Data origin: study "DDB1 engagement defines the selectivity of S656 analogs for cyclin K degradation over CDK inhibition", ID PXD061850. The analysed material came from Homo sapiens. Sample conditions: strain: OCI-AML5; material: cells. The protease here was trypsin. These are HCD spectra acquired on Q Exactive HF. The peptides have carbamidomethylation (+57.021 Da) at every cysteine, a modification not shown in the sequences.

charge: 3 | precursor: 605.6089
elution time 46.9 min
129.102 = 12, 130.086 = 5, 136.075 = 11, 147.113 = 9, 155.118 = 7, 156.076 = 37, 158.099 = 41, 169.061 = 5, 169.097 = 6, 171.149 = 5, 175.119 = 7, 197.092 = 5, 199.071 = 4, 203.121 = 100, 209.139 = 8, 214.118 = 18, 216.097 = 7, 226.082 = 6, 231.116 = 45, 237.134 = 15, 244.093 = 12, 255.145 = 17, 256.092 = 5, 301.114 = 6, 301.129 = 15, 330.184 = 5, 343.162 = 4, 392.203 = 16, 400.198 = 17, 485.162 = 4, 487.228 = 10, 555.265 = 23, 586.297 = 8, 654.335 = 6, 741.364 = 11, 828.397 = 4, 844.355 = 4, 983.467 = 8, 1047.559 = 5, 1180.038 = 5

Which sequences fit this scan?
1. MVVNEGSDGGQSVYHVH (0.99)

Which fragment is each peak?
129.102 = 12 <?>, 130.086 = 5 <?>, 136.075 = 11 <immonium Y>, 147.113 = 9 <?>, 155.118 = 7 <?>, 156.076 = 37 <y(1)>, 158.099 = 41 <?>, 169.061 = 5 <?>, 169.097 = 6 <?>, 171.149 = 5 <?>, 175.119 = 7 <?>, 197.092 = 5 <?>, 199.071 = 4 <?>, 203.121 = 100 <a(2)>, 209.139 = 8 <?>, 214.118 = 18 <VN internal>, 216.097 = 7 <QS internal>, 226.082 = 6 <NE-H2O internal>, 231.116 = 45 <b(2)>, 237.134 = 15 <y(2)-H2O>, 244.093 = 12 <NE internal>, 255.145 = 17 <y(2)>, 256.092 = 5 <?>, 301.114 = 6 <NEG internal>, 301.129 = 15 <YH internal>, 330.184 = 5 <b(3)>, 343.162 = 4 <VNE internal>, 392.203 = 16 <y(3)>, 400.198 = 17 <VYH internal>, 485.162 = 4 <?>, 487.228 = 10 <SVYH internal>, 555.265 = 23 <y(4)>, 586.297 = 8 <?>, 654.335 = 6 <y(5)>, 741.364 = 11 <y(6)>, 828.397 = 4 <?>, 844.355 = 4 <?>, 983.467 = 8 <y(9)>, 1047.559 = 5 <?>, 1180.038 = 5 <?>

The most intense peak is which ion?
The m/z 203.121 peak is a(2), meaning the first 2 residues (MV), charge 1+, minus CO.

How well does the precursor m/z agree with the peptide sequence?
That is an error of -0.3 ppm, since the calculated m/z is 605.6091.

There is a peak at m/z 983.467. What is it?
The ion observed at m/z 983.467 is y(9). It represents the last 9 residues (GGQSVYHVH), charge 1+.